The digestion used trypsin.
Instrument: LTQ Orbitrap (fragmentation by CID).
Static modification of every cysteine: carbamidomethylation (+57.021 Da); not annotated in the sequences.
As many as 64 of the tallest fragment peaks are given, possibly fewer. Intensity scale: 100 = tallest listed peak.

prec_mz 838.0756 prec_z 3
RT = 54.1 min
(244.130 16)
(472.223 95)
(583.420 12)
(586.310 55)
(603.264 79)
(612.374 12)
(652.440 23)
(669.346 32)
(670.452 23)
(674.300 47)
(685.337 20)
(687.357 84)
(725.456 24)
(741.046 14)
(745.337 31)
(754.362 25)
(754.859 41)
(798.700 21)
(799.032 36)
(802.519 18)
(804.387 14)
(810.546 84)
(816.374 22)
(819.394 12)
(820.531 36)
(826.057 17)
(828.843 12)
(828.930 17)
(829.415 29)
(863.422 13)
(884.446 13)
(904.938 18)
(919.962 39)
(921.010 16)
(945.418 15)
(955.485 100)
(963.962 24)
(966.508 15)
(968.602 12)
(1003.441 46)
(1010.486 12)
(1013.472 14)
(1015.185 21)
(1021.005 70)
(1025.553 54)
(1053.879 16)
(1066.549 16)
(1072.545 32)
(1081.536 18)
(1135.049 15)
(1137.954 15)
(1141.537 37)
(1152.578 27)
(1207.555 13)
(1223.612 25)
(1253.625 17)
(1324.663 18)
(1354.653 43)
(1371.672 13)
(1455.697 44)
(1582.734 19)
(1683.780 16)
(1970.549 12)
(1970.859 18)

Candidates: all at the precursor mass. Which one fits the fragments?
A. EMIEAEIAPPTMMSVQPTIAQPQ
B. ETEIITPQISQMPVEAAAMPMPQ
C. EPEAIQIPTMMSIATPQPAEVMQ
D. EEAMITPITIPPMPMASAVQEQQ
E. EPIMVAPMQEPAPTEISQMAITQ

Answer: B (ETEIITPQISQMPVEAAAMPMPQ).

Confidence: confident, 99%
Marked peaks: {"244.130": "y2", "472.223": "y4", "586.310": "b5", "603.264": "y5", "669.346": "b6-H2O", "674.300": "y6", "685.337": "int(PQISQM)", "687.357": "b6", "745.337": "y7", "816.374": "y8", "945.418": "y9", "1025.553": "b9", "1141.537": "y11", "1223.612": "b11-NH3", "1354.653": "b12-NH3", "1371.672": "b12", "1582.734": "y15-H2O"}